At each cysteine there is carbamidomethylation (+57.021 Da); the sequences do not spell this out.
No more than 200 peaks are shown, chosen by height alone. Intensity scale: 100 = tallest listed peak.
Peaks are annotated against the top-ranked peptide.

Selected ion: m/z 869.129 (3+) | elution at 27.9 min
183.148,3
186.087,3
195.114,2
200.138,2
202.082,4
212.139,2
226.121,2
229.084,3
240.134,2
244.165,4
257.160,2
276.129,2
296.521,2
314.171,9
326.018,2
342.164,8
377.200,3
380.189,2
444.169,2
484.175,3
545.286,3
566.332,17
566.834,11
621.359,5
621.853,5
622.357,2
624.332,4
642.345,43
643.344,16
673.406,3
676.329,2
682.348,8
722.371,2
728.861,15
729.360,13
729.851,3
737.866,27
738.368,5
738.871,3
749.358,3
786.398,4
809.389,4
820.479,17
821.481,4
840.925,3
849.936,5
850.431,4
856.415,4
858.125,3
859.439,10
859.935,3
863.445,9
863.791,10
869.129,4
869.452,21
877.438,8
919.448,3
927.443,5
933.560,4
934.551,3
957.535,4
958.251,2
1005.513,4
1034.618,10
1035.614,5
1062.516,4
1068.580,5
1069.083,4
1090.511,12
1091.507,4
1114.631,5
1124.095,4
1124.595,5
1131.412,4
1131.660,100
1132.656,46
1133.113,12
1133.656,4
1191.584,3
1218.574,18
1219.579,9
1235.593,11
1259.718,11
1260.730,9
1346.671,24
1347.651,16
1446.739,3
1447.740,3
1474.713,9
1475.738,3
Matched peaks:
673.406 y5
820.479 y6 +F
933.560 y7 +I
1034.618 y8 +T
1131.660 y9 +P
566.332 y9²⁺
1259.718 y10 +Q
1068.580 y17²⁺
229.084 b2 +[Acetyl]-AD
342.164 b3 +I
856.415 b7
927.443 b8 +A
1090.511 b9 +Y
1218.574 b10 +Q
1346.671 b11 +K
1474.713 b12 +Q
737.866 b12²⁺
786.398 b13²⁺ +P
1114.631 y9-NH3
621.359 y10-H2O²⁺
621.853 y10-NH3²⁺
1124.095 y18-NH3²⁺
728.861 b12-H2O²⁺
314.171 a3
1062.516 a9
1446.739 a12
863.445 precursor-NH3³⁺
869.129 precursor³⁺
257.160 QK internal
566.834 y9²⁺ isotope
622.357 y10-NH3²⁺ isotope
729.360 b12-H2O²⁺ isotope
738.368 b12²⁺ isotope
738.871 b12²⁺ 2nd isotope
821.481 y6 isotope
1035.614 y8 isotope
1069.083 y17²⁺ isotope
1091.507 b9 isotope
1124.595 y18-NH3²⁺ isotope
1132.656 y9 isotope
1133.656 y9 2nd isotope
1219.579 b10 isotope
1260.730 y10 isotope
1447.740 a12 isotope
Shortlist:
- [Acetyl]-ADIQTERAYQKQPTIFQNKKR [0.99]
Modified residues: acetylation on the N-terminus
Explained intensity: 64%
Bonds covered: 13 of 20
From protein: Small ribosomal subunit protein uS17 (RPS11, P62280)
Protein positions: 2-22
Precursor neutral mass: 2604.365 Da

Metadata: Organism(s): Homo sapiens. Sample details: clinical group: rheumatoid arthritis; material: CD14+ monocytes; method: LC-MS/MS Q Exactive. Cleaved with trypsin. Fragment ions were generated by HCD.